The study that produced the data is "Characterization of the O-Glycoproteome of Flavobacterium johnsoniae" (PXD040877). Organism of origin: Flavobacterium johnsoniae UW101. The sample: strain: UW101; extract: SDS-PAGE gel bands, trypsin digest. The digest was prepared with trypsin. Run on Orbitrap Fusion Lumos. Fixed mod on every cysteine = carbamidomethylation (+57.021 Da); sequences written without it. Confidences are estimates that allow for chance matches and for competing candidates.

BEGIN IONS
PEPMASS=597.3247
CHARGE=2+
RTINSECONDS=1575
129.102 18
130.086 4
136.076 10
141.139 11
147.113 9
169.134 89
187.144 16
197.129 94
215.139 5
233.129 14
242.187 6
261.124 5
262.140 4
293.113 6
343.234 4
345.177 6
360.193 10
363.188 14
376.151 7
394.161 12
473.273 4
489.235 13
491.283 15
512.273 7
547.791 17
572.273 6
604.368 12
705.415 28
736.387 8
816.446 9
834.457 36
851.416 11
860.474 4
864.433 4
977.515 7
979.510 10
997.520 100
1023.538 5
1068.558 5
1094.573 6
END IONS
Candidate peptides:
1. [Delta:H(2)C(2)]-VAYETLKTDK (low, 60%)
Neutral mass: 1192.635 Da
Peak annotations:
- 129.10: y1-H2O
- 130.09: y1-NH3
- 136.08: Imm-Y
- 147.11: y1
- 169.13: a2
- 187.14: int(TL-CO)
- 197.13: b2
- 215.14: int(TL)
- 242.19: int(LK)
- 262.14: y2
- 293.11: int(YE)
- 343.23: int(TLK)
- 345.18: y3-H2O
- 360.19: b3
- 363.19: y3
- 376.15: int(YET-H2O)
- 394.16: int(YET)
- 473.27: y4-H2O
- 489.24: b4
- 491.28: y4
- 572.27: b5-H2O
- 604.37: y5
- 705.42: y6
- 816.45: y7-H2O
- 834.46: y7
- 979.51: y8-H2O
- 997.52: y8
- 1068.56: y9